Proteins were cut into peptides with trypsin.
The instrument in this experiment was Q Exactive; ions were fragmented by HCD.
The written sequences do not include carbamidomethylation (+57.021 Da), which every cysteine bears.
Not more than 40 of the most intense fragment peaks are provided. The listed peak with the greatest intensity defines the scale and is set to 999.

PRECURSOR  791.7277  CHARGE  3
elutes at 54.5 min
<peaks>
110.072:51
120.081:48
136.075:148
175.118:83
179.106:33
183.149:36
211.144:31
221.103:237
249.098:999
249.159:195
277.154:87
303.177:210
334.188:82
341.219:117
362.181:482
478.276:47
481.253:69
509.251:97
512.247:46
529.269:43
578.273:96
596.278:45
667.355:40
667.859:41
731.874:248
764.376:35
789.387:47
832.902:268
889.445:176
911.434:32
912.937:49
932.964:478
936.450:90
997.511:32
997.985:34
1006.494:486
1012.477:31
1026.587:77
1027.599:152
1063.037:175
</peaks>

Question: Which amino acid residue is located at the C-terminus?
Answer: Arginine, R.

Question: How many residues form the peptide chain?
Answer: Peptide length = 19 residues.

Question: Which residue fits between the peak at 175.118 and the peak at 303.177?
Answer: That is a gap of 128.059, so it matches glutamine (Q) (residue mass 128.059).

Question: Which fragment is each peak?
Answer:
175.118 → y_1 +R
303.177 → y_2 +Q
529.269 → y_4 +PE
936.450 → y_7 +PYF
667.355 → y_10(2+) +QLR
731.874 → y_11(2+) +E
789.387 → y_12(2+) +D
832.902 → y_13(2+) +S
889.445 → y_14(2+) +I
932.964 → y_15(2+) +S
1006.494 → y_16(2+) +F
1063.037 → y_17(2+) +L
249.098 → b_2 +[Gln->pyro-Glu]-QH
362.181 → b_3 +L
509.251 → b_4 +F
596.278 → b_5 +S
512.247 → y_4-NH3
997.985 → y_16-NH3(2+)
578.273 → b_5-H2O
221.103 → a_2
334.188 → a_3
481.253 → a_4
110.072 → immonium H
120.081 → immonium F
136.075 → immonium Y
667.859 → y_10(2+) iso1

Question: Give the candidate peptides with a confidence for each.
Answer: [Gln->pyro-Glu]-QHLFSISDEQLRPYFPEQR
Reliability: near certain

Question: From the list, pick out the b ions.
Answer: b2, b3, b4 and b5.

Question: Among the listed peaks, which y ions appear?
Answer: y1, y2, y4, y7, y10, y11, y12, y13, y14, y15, y16 and y17.

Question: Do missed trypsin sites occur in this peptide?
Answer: Missed cleavages: none.

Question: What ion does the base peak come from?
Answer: Peak m/z 249.098 -> b_2: the first 2 residues (QH), charge 1+.